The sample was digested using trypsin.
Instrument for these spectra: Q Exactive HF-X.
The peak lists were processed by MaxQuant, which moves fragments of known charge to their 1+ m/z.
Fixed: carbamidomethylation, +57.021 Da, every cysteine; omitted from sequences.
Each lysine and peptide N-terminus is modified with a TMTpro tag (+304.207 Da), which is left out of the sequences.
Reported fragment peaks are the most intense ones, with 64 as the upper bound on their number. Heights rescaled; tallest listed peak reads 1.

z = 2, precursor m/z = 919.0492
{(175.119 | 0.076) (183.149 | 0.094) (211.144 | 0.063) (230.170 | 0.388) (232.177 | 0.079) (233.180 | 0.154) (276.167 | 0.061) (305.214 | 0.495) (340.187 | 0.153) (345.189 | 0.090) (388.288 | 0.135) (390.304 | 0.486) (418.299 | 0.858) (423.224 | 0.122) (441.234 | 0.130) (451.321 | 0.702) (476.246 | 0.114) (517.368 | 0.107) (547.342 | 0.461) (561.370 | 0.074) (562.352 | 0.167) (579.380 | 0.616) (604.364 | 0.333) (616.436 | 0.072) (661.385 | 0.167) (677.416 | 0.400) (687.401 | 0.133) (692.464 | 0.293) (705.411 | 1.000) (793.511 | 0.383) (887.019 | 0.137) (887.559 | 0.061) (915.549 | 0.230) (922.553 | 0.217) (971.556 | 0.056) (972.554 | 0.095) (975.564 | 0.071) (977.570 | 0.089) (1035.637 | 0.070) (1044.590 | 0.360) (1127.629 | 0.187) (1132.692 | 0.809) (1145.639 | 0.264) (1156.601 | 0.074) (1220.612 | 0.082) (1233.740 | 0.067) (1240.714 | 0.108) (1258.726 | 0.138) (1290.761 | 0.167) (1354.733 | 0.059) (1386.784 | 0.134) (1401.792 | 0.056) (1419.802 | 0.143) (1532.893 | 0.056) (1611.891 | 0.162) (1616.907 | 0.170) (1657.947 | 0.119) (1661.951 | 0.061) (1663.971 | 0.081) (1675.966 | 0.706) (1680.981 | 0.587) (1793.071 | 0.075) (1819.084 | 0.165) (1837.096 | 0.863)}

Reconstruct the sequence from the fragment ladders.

The precursor sits at m/z 919.0492 with charge 2+, so the neutral mass is 1836.084 Da.

For the y series, read from the C-terminus and start from water plus a proton (19.018):
y1 451.321: +432.303 = K(+304.21)
y2 579.380: +128.059 = Q
y3 692.464: +113.084 = L/I
y4 793.511: +101.047 = T
y5 922.553: +129.042 = E
y6 1035.637: +113.084 = L/I
y7 1132.692: +97.055 = P
y8 1233.740: +101.048 = T
y9 1290.761: +57.021 = G
y10 1419.802: +129.041 = E
Mass difference, last y ion to MH+: 417.29 = L/I with the terminal +304.21

b ions in order from the N-terminus, measured from a proton (1.007):
b1 418.299: +417.292 = L/I with the terminal +304.21
b2 547.342: +129.043 = E
b3 604.364: +57.022 = G
b4 705.411: +101.047 = T
b6 915.549: +210.138 = a gap consistent with L/I + P
b7 1044.590: +129.041 = E
b8 1145.639: +101.049 = T
b9 1258.726: +113.087 = L/I
b10 1386.784: +128.058 = Q
From: last b ion; to: whole peptide (MH+ - H2O); difference: 432.30 = K(+304.21)

We match the spectrum to IEGTPLETIQK, calculated mass 1836.085 Da. Note that the steps do not separate L from I.

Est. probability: 0.99
Annotated peaks: 183.149 int PL-CO | 211.144 int PL | 305.214 tag ion | 340.187 int PLE | 390.304 a1 | 418.299 b1 | 441.234 int TPLE | 451.321 y1 | 547.342 b2 | 561.370 y2-H2O | 562.352 y2-NH3 | 579.380 y2 | 604.364 b3 | 677.416 a4 | 687.401 b4-H2O | 692.464 y3 | 705.411 b4 | 793.511 y4 | 887.559 a6 | 915.549 b6 | 922.553 y5 | 1035.637 y6 | 1044.590 b7 | 1127.629 b8-H2O | 1132.692 y7 | 1145.639 b8 | 1233.740 y8 | 1240.714 b9-H2O | 1258.726 b9 | 1290.761 y9 | 1386.784 b10 | 1401.792 y10-H2O | 1419.802 y10 | 1837.096 parent